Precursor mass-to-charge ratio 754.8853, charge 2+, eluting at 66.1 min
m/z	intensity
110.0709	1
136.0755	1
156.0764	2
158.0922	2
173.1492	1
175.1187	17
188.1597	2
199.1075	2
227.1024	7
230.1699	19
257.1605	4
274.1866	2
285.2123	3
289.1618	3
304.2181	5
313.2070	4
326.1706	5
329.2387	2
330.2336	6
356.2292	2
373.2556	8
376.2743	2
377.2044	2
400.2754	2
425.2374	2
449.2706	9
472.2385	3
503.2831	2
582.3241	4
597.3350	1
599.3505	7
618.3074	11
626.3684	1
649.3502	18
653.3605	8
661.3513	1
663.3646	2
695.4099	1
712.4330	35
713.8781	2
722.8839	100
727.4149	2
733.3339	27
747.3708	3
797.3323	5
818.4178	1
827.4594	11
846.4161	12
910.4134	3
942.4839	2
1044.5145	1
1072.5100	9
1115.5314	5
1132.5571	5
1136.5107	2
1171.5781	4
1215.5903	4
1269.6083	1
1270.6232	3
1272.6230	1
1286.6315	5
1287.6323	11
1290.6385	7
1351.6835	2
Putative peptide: [TMT6plex]-M[Oxidation]W[Trp->Kynurenin]DDLPEVVR [probable]
Chemical formula: C63[13C]4H106N15[15N]O21S | Cleavages seen: 8 of 9 | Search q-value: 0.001 | Protein match: D-beta-hydroxybutyrate dehydrogenase, mitochondrial (Bdh1, Q80XN0) | Species: Mus musculus | Neutral mass: 1507.756 Da
Peak labels: y(1)-NH3 = 158.09 | y(1) = 175.12 | intact tag = 230.17 | y(2)-NH3 = 257.16 | y(2) = 274.19 | internal-DLP = 326.17 | y(3)-NH3 = 356.23 | y(3) = 373.26 | b(1) = 377.20 | internal-PEVV = 425.24 | b(2)-CH4SO = 503.28 | y(5)-NH3 = 582.32 | y(5) = 599.35 | b(3)-CH4SO = 618.31 | y(6)-NH3 = 695.41 | y(6) = 712.43 | precursor-CH4SO²⁺ = 722.88 | b(4)-CH4SO = 733.33 | b(4) = 797.33 | y(7) = 827.46 | b(5)-CH4SO = 846.42 | b(5) = 910.41 | y(8) = 942.48 | b(7)-CH4SO = 1072.51 | y(9)-NH3 = 1115.53 | y(9) = 1132.56 | b(7) = 1136.51 | b(8)-CH4SO = 1171.58

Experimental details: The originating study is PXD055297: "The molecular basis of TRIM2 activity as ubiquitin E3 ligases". The study's record names Homo sapiens and Mus musculus. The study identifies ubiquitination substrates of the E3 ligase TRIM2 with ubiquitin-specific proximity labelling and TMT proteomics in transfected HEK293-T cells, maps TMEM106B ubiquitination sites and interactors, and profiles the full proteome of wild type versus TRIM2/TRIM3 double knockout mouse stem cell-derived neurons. Digestion of the proteins employed trypsin. MS/MS fragmentation: HCD.